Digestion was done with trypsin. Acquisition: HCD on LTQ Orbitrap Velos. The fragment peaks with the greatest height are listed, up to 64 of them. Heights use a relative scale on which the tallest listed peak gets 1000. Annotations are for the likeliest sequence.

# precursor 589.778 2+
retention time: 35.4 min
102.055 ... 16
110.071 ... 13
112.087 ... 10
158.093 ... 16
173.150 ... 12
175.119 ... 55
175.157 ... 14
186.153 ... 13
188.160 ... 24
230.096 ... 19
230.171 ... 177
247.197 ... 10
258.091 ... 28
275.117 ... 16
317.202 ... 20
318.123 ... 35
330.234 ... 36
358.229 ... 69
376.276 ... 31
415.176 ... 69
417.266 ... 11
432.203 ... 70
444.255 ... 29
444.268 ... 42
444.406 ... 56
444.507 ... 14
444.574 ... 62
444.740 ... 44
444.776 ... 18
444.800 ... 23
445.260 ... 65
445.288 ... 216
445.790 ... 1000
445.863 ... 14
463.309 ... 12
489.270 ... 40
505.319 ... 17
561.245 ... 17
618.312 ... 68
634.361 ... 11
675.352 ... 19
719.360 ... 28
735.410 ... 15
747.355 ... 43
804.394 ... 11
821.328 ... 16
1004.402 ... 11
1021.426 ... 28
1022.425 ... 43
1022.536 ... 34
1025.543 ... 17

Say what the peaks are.
175.12,y1 +R
432.20,y3 +PC(+57.02)
561.25,y4 +E
821.33,y6 +ME
358.23,b1 +(+229.16)-Q
489.27,b2 +M
618.31,b3 +E
747.36,b4 +E
158.09,y1-NH3
318.12,y2-NH3
415.18,y3-NH3
330.23,a1
719.36,a4
102.06,imm(E)
112.09,imm(R-NH3)
230.17,cleaved tag

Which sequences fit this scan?
1. (+229.16)-QMEEPC(+57.02)R - high

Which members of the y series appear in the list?
y1, y3, y4 and y6.

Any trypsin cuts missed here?
None present.

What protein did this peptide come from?
Glycodelin (PAEP, P09466), residues 173 to 179.

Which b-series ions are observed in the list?
b1, b2, b3 and b4.